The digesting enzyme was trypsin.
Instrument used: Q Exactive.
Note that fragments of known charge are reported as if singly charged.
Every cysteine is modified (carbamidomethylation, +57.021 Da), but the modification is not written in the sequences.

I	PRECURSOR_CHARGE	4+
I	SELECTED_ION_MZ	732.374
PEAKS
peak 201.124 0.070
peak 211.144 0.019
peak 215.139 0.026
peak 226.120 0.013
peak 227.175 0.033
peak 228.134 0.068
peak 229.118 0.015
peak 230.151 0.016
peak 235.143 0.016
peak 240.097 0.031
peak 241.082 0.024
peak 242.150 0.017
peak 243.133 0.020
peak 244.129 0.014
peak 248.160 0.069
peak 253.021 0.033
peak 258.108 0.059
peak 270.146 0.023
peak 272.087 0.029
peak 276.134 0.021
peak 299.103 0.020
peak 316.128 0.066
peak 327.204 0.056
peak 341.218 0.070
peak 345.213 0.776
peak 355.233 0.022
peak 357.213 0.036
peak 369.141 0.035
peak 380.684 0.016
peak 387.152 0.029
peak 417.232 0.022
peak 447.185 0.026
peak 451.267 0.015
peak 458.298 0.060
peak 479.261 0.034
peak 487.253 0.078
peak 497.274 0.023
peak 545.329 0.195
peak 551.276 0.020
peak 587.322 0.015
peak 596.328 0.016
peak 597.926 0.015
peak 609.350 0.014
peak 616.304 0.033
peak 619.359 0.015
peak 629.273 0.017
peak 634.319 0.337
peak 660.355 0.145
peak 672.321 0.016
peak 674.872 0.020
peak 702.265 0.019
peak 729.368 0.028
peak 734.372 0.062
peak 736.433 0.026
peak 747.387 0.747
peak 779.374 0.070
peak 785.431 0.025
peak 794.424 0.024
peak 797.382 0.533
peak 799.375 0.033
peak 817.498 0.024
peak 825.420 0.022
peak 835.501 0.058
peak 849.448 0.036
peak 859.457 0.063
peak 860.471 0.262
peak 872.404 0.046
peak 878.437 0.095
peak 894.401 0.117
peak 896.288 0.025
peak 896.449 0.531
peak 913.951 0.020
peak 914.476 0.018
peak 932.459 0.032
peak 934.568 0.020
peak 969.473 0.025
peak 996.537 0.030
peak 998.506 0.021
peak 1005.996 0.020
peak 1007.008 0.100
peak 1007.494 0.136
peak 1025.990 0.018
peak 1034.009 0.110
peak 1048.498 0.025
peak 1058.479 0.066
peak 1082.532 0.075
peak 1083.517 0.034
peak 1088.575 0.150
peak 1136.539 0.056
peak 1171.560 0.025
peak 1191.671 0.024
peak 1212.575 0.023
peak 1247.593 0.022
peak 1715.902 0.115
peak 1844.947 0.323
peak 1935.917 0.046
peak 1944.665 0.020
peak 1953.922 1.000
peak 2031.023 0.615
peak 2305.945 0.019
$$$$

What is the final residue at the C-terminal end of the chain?
That is lysine (K).

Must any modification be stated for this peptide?
No, nothing to report.

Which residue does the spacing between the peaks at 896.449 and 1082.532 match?
A gap of 186.083 fits tryptophan (W), residue mass 186.079.

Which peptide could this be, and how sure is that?
KTEGAFYVWEEQELKDLLSDSLPTK [99%]

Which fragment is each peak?
201.124 [internal-LS], 211.144 [internal-LP], 215.139 [internal-EL-CO], 227.175 [internal-LL], 229.118 [internal-DL], 230.151 [b2], 240.097 [internal-EQ-H2O], 243.133 [internal-EL], 244.129 [b5²⁺], 248.160 [y2], 258.108 [internal-EQ], 276.134 [internal-GAF], 316.128 [internal-WE], 327.204 [y3-H2O], 345.213 [y3], 357.213 [internal-LKD], 369.141 [internal-EEQ-H2O], 387.152 [internal-EEQ], 458.298 [y4], 487.253 [b5], 545.329 [y5], 616.304 [b6-H2O], 634.319 [b6], 660.355 [y6], 747.387 [y7], 779.374 [b7-H2O], 797.382 [b7], 849.448 [y15-H2O²⁺], 860.471 [y8], 878.437 [b8-H2O], 896.449 [b8], 1007.008 [y17-H2O²⁺], 1007.494 [y17-NH3²⁺], 1034.009 [b17²⁺], 1082.532 [b9], 1088.575 [y10], 1715.902 [y15], 1844.947 [y16], 1935.917 [b16-H2O], 1953.922 [b16], 2031.023 [y17]

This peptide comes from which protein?
Spermatogenesis-associated protein 20-like TRX domain-containing protein (NEMVEDRAFT_v1g171824, A7SLB5), residues 345 to 369.